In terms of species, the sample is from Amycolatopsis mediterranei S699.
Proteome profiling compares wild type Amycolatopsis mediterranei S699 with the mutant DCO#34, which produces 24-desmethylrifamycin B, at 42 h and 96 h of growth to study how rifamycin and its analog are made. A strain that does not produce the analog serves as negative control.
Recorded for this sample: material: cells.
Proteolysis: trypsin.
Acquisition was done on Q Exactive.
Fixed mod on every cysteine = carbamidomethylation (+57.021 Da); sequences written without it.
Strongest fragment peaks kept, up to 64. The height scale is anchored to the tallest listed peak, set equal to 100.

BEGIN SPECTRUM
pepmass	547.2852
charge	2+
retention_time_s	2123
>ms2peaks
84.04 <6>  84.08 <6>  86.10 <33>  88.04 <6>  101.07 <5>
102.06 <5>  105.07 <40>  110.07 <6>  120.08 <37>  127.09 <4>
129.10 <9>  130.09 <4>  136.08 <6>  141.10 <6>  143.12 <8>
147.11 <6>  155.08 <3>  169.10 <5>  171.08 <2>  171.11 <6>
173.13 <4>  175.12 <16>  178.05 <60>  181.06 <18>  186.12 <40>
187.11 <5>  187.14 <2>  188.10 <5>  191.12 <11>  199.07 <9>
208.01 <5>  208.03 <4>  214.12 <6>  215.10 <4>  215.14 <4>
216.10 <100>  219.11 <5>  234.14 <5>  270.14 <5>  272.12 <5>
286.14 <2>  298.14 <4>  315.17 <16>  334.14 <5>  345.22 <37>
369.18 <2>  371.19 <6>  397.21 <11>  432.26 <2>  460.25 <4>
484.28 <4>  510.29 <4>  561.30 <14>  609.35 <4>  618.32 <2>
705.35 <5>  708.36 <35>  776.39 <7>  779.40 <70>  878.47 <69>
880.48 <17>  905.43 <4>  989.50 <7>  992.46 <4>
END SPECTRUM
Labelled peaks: 84.04 Imm-Q-17 | 86.10 Imm-L/I | 88.04 Imm-D | 101.07 Imm-Q | 120.08 Imm-F | 143.12 internal VA-28 | 171.11 internal VA | 175.12 y(1) | 188.10 a(2) | 199.07 b(2)-17 | 216.10 b(2) | 286.14 internal DGI | 298.14 b(3)-17 | 315.17 b(3) | 345.22 y(3) | 369.18 b(4)-17 | 460.25 y(4) | 561.30 y(5) | 708.36 y(6) | 779.40 y(7) | 878.47 y(8) | 989.50 y(9)-17
Hits:
1. SQVAFTDGIR, 0.99
Formula: C47H76N14O16
Precursor error: -0.5 ppm
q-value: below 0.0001
Protein: Beta-lactamase-like protein (RAM_03795, A0A9R0U662)
Protein positions: 216-225
Species: Amycolatopsis mediterranei
Precursor neutral mass: 1092.556 Da
Order not fixed by the main ion series: S1-Q2, G8-I9
Probably mixed in: FADVLTSEASADEKR, 3+, precursor 546.94. Ions: 219.11 b(2) | 334.14 b(3) | 432.26 y(3) | 705.35 y(6) | 776.39 y(7) | 905.43 y(8) | 992.46 y(9)